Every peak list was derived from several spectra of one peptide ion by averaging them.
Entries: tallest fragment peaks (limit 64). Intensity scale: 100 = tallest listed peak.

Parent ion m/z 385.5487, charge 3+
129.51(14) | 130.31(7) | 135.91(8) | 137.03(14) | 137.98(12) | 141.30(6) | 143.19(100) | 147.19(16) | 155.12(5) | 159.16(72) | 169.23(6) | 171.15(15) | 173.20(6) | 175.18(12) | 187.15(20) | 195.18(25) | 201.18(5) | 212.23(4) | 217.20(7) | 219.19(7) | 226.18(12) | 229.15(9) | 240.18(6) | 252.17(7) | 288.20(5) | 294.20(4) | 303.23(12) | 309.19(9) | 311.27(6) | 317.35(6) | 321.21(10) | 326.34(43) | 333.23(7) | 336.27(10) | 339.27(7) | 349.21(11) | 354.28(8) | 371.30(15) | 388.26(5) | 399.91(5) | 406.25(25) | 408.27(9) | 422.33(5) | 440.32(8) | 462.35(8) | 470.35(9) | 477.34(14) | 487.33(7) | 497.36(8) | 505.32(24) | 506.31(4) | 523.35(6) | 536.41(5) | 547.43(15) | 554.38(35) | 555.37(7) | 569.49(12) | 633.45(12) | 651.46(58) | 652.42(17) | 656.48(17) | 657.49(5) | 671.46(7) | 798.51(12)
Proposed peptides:
#1 GLSVFPGGHGVK | 0.99
Molecular formula: C53H83N15O14
Calculated monoisotopic mass: 1153.6244 Da
Cleavages seen: 8 of 11
Annotated peaks:
147.19	y1
303.23	y3
440.32	y4
497.36	y5
554.38	y6
651.46	y7
326.34	y7++
798.51	y8
399.91	y8++
171.15	b2
422.33	y4-H2O
240.18	b3-H2O
339.27	b4-H2O
349.21	b8-H2O++
143.19	a2
555.37	y6 isotope
652.42	y7 isotope

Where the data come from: The sample was sourced from Zea mays. Fragmentation mode: HCD. Fragment m/z values are accurate only to about 0.5.